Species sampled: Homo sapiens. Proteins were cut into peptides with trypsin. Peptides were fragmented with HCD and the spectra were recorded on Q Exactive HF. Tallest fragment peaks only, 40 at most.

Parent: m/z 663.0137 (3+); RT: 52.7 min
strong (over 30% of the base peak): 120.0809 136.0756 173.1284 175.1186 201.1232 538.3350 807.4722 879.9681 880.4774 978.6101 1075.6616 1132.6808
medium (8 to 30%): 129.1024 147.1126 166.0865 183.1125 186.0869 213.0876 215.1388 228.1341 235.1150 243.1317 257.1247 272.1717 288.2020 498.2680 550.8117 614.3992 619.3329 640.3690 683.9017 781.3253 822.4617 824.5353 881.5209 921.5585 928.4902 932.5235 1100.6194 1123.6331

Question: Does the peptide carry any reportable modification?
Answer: No modifications to list.

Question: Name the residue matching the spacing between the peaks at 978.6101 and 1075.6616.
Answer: gap=97.0515; residue=proline (P); residue mass=97.0528

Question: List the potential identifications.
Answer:
  MPDGGYPHGPPGPLGLLGVR (99%)

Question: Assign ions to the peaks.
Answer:
- 175.1186: y1
- 614.3992: y6
- 824.5353: y8
- 978.6101: y10
- 1075.6616: y11
- 538.3350: y11 2+
- 1132.6808: y12
- 683.9017: y14 2+
- 822.4617: y17 2+
- 879.9681: y18 2+
- 928.4902: y19 2+
- 619.3329: y19 3+
- 136.0756: immonium Y
- 880.4774: y18 2+ 13C